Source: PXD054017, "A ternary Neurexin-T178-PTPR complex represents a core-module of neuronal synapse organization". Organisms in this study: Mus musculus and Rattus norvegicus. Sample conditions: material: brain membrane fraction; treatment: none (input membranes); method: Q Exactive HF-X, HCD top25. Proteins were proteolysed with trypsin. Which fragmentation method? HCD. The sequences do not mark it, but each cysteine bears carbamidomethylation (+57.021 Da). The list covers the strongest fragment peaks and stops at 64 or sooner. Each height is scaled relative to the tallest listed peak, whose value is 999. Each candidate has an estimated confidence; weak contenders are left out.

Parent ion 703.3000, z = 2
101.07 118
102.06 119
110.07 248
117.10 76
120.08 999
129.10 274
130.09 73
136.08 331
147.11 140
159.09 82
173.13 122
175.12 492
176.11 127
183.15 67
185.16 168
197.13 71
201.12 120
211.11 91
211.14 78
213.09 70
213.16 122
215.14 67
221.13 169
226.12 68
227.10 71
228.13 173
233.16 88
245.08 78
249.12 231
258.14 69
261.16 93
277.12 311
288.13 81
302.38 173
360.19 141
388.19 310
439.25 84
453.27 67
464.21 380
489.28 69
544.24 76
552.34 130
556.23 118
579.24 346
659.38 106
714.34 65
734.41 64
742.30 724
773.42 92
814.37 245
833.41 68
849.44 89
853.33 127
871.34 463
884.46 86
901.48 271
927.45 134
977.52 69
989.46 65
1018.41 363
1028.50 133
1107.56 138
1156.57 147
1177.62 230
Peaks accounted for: Imm-Q (101.07), Imm-E (102.06), Imm-F (120.08), Imm-Y (136.08), y1 (175.12), int. IF-CO (233.16), int. IF (261.16), int. FE (277.12), a3 (360.19), b3 (388.19), y4 (464.21), y5 (579.24), y6 (742.30), y7-H2O (853.33), y7 (871.34), y8 (1018.41)
Candidate peptides: {"(pyro)-QYIFEYDSSDR": 0.99}
Modified residues: cyclisation to pyroglutamate on the N-terminus
Formula: C63H84N14O23
Theoretical neutral mass: 1404.5834 Da
Precursor mass error: +1.5 ppm
Explained intensity: 49%
Bond coverage: 6 of 10
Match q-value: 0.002
Likely co-fragmented peptide: FTGATIFEEYAR (2+), giving b2 (249.12), y6 (814.37), y7 (927.45), y8 (1028.50), y10 (1156.57)